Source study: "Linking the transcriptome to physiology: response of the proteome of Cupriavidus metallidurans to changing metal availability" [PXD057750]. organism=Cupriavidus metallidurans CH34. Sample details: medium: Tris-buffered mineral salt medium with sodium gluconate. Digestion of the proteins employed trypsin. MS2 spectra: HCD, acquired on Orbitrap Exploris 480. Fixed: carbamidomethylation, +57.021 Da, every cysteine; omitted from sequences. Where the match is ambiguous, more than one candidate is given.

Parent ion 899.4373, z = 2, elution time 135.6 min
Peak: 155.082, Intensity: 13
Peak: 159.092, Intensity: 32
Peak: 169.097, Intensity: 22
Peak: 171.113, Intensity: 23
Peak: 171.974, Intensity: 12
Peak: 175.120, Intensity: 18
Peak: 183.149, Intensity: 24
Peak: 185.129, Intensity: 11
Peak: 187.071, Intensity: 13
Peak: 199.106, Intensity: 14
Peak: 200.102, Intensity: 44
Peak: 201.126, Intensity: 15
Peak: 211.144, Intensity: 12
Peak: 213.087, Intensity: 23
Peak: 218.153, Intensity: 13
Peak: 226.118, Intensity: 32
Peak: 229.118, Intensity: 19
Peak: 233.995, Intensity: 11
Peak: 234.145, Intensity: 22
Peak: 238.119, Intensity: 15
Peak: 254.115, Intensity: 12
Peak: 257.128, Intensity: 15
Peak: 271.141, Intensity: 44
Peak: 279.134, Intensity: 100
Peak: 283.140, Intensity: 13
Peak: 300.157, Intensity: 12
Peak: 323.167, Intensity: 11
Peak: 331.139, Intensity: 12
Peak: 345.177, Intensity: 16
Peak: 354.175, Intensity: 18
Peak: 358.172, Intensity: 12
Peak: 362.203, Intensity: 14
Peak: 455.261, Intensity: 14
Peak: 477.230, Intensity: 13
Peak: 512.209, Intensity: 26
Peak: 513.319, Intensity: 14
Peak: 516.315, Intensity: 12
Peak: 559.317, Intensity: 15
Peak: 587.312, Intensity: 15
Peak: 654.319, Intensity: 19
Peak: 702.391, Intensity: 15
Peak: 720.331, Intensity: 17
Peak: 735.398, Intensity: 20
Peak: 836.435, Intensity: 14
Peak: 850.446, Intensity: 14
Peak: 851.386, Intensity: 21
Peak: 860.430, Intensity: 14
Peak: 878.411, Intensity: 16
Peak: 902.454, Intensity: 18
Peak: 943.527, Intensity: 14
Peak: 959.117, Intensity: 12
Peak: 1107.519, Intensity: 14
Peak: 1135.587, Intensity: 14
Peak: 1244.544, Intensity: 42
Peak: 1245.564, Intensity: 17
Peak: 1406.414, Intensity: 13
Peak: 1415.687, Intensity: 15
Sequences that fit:
  AQALAVHQQMGWDQSK, probability 99%
Modifications: none; Elemental formula: C77H120N24O24S; Theoretical neutral mass: 1796.8628 Da; Bonds covered: 8 of 15; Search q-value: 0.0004; From protein: Acetyl-CoA acetyltransferase (Acetoacetyl-CoA thiolase) (phaA, Q1LNN6); Location: 322-337; Precursor neutral mass: 1796.860 Da
Assigned peaks:
234.145 y2+
362.203 y3+
477.230 y4+
720.331 y6+
1244.544 y10+
200.102 b2+
271.141 b3+
455.261 b5+
345.177 y3-NH3+
254.115 b3-NH3+
159.092 immonium W